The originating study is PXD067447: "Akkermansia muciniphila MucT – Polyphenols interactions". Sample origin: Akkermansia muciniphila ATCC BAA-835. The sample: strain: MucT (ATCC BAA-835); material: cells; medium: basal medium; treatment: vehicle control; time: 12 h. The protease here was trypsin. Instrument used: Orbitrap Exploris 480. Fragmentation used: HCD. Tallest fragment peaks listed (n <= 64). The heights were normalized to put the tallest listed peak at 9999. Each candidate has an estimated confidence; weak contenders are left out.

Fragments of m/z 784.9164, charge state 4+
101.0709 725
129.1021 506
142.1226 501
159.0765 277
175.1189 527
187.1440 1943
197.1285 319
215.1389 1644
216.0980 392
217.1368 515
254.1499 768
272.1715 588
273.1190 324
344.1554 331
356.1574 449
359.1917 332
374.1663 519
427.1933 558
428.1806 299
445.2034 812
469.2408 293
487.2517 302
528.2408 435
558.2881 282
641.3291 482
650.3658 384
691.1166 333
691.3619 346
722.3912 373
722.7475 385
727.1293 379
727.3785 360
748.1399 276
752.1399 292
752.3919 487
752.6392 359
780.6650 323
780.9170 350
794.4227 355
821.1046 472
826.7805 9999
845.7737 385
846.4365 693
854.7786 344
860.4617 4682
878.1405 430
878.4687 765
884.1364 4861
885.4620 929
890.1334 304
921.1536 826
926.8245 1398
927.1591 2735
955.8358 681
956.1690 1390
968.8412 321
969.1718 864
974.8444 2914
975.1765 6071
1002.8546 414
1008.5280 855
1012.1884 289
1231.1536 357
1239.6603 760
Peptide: ITGSQATPCISEFSLFRQPAGAVRPSIFR (90%)
Modifications: none
Precursor mass error: +2.5 ppm
Matched intensity: 76%
Backbone bonds with an ion: 11 of 28
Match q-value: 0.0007
Organism: Akkermansia muciniphila
Order not fixed by the main ion series: C9-I10, S11-E12, F13-F28
Ions assigned: 101.0709 immonium Q | 159.0765 int(TG) | 175.1189 y1 | 187.1440 a2 | 197.1285 b2-H2O | 215.1389 b2 | 216.0980 int(SQ) | 254.1499 b3-H2O | 273.1190 int(GSQ) | 344.1554 int(GSQA) | 359.1917 b4 | 374.1663 int(TGSQ) | 469.2408 b5-H2O | 487.2517 b5 | 558.2881 b6 | 641.3291 b7-H2O | 650.3658 y17^3 | 722.3912 y19^3 | 780.6650 parent-NH3^4 | 780.9170 parent-NH3^4 13C | 794.4227 y21^3 | 826.7805 y22^3 | 860.4617 y23^3 | 884.1364 y24^3 | 926.8245 y25^3 | 927.1591 y25^3 13C | 955.8358 y26^3 | 956.1690 y26^3 13C | 974.8444 y27^3 | 975.1765 y27^3 13C | 1008.5280 y28^3 | 1231.1536 y22-NH3^2 | 1239.6603 y22^2